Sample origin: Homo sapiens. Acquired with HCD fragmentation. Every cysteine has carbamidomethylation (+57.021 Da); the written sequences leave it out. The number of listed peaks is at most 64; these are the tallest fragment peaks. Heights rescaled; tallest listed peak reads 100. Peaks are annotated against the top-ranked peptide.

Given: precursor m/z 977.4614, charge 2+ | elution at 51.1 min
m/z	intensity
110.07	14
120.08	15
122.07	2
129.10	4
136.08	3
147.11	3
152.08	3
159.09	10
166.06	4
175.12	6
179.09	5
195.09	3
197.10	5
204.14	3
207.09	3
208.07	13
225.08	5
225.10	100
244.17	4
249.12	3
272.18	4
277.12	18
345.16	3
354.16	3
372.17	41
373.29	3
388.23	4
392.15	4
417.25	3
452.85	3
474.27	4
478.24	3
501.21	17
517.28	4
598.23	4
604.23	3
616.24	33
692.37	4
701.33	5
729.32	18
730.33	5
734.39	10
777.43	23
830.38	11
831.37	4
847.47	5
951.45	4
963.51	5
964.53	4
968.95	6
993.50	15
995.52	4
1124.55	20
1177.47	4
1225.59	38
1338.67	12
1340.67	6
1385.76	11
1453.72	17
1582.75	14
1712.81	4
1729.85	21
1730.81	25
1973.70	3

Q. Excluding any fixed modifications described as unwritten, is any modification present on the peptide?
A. No modification to report.

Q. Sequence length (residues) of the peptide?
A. 16 residues.

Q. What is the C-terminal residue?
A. R = arginine.

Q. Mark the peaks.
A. Imm-H 110.07 | Imm-F 120.08 | y1+ 175.12 | a2+ 197.10 | b2-H2O+ 207.09 | b2+ 225.10 | internal FE-CO 249.12 | internal FE 277.12 | b3-H2O+ 354.16 | b3+ 372.17 | y3+ 388.23 | internal FED 392.15 | b4+ 501.21 | y4+ 517.28 | b5-H2O+ 598.23 | b5+ 616.24 | a6+ 701.33 | b6+ 729.32 | y6+ 777.43 | b7+ 830.38 | p-NH3++ 968.95 | y8+ 993.50 | y9+ 1124.55 | b10+ 1177.47 | y10+ 1225.59 | y11+ 1338.67 | y12+ 1453.72 | y13+ 1582.75 | y14-NH3+ 1712.81 | y14+ 1729.85

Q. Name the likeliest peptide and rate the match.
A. SHFEDITMTDFLEVNR (confidence 99%)

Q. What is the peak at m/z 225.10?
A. You are looking at b2+ at m/z 225.10, which corresponds to the first 2 residues (SH), charge 1+.

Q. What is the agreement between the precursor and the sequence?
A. The calculated m/z comes out at 977.4542, for an error of +7.4 ppm.

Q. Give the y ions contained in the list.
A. y1, y3, y4, y6, y8, y9, y10, y11, y12, y13 and y14.